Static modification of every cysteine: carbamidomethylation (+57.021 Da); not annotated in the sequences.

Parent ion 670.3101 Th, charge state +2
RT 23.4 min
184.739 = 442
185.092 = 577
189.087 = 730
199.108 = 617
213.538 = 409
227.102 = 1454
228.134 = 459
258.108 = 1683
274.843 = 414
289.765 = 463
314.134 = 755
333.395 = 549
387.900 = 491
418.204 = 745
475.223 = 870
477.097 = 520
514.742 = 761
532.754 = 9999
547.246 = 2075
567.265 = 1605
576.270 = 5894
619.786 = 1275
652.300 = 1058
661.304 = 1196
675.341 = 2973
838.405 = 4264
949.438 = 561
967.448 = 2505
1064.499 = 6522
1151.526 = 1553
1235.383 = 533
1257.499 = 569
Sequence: TSSPEYKENER [secure, 99%]
Formula: C55H86N16O23
Monoisotopic mass: 1338.6052 Da
Share of listed intensity explained: 88%
Bonds covered: 8 of 10
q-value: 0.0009
Source protein: methylcrotonoyl-CoA carboxylase (CTHT_0013320, G0S1E6)
Protein's organism: Chaetomium thermophilum
Neutral mass: 1338.606 Da
Residues the ladder does not order: N9-R11
Ion assignments:
184.739 = 442 [unknown]
185.092 = 577 [internal SP]
189.087 = 730 [b2]
199.108 = 617 [internal PE-28]
213.538 = 409 [unknown]
227.102 = 1454 [internal PE]
228.134 = 459 [unknown]
258.108 = 1683 [b3-18]
274.843 = 414 [unknown]
289.765 = 463 [unknown]
314.134 = 755 [internal SPE]
333.395 = 549 [unknown]
387.900 = 491 [unknown]
418.204 = 745 [y3]
475.223 = 870 [y7-18^2]
477.097 = 520 [unknown]
514.742 = 761 [unknown]
532.754 = 9999 [y8^2]
547.246 = 2075 [y4]
567.265 = 1605 [y9-18^2]
576.270 = 5894 [y9^2]
619.786 = 1275 [y10^2]
652.300 = 1058 [unknown]
661.304 = 1196 [parent-18^2]
675.341 = 2973 [y5]
838.405 = 4264 [y6]
949.438 = 561 [y7-18]
967.448 = 2505 [y7]
1064.499 = 6522 [y8]
1151.526 = 1553 [y9]
1235.383 = 533 [unknown]
1257.499 = 569 [unknown]

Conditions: The sample originates from Thermochaetoides thermophila. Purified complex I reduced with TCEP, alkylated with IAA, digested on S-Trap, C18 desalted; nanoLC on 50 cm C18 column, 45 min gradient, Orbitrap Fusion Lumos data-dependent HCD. The sample: material: purified mitochondrial complex I. The peptides result from digestion with trypsin. Mass spectrometer: Orbitrap Fusion Lumos. Fragmentation method: HCD.